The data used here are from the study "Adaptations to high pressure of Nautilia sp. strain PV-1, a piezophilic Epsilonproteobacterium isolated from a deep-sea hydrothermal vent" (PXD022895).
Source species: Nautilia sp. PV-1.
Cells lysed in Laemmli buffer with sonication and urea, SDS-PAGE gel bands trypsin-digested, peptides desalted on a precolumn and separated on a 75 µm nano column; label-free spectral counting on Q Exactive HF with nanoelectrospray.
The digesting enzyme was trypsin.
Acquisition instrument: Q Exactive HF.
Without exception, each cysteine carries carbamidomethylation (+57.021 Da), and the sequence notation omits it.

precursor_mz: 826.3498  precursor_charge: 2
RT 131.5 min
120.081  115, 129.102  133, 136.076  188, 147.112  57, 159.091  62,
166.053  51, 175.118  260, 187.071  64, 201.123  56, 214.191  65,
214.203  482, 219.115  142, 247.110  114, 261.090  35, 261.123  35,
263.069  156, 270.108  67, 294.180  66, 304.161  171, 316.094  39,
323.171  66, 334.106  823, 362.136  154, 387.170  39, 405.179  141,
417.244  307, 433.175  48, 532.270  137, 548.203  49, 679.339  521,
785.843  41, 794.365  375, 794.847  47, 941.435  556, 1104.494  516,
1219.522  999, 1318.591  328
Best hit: ADM(ox)VDYFDFN(deam)IER [99%]
PTMs: oxidation on M3 and deamidation on N10; Molecular formula: C73H102N16O26S; Monoisotopic mass: 1650.6872 Da; Share of listed intensity explained: 84%; Bond coverage: 11 of 12; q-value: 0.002
Fragment ions: y9 (1219.522); b3 (334.106); y7 (941.435); y5 (679.339); y8 (1104.494); y6 (794.365); y10 (1318.591); y3 (417.244); y1 (175.118); imm(Y) (136.076); y2 (304.161); int. DM(ox) (263.069); int. DM(ox)V (362.136); int. M(ox)V-28 (219.115); a4 (405.179); y4 (532.270); imm(F) (120.081); int. M(ox)V (247.110); b3-64 (270.108); b2 (187.071); b5 (548.203); b4 (433.175); b3-18 (316.094)